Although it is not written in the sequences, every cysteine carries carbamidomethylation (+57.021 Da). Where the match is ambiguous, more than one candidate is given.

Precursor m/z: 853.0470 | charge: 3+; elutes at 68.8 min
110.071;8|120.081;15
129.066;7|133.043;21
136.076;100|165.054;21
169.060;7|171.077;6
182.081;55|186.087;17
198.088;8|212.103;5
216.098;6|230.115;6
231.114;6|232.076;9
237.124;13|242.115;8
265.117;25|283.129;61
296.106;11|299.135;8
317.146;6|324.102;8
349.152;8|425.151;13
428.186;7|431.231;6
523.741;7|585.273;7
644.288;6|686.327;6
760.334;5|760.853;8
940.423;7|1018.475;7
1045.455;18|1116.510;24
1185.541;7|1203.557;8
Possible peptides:
1) GQYVHTGSSGAASTQSLFTACYTY - probable, 90%
Mods: only the fixed ones; Calculated mass: 2556.1227 Da; Matched intensity: 85%; Backbone bonds with an ion: 10 of 23; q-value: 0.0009; Measured neutral mass: 2556.119 Da; Order not fixed by the main ion series: G1-Q2, V4-H5, G7-A11, T14-S16, L17-Y22
Labelled peaks: 110.07: imm H | 120.08: imm F | 129.07: internal GA | 133.04: imm C(cam) | 136.08: imm Y | 169.06: b(2)-NH3 | 182.08: y(1) | 186.09: b(2) | 198.09: internal QS-H2O | 212.10: internal TQ-H2O | 216.10: internal QS | 230.12: internal TQ | 232.08: internal AC | 265.12: y(2)-H2O | 283.13: y(2) | 296.11: internal CY-CO | 299.14: internal STQ-H2O | 317.15: internal STQ | 324.10: internal CY | 349.15: b(3) | 425.15: internal CYT | 428.19: y(3)-H2O | 585.27: b(5) | 644.29: b(14)-NH3 2+ | 686.33: b(6) | 760.33: b(16) 2+ | 1045.46: b(11) | 1116.51: b(12) | 1185.54: b(13)-H2O | 1203.56: b(13)

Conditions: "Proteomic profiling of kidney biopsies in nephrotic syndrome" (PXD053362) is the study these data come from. The sample was sourced from Homo sapiens. The sample: material: laser-microdissected kidney biopsy tissue (FFPE); clinical group: idiopathic nephrotic syndrome. Proteolysis: trypsin. Which instrument and fragmentation? Orbitrap Exploris 480 and HCD.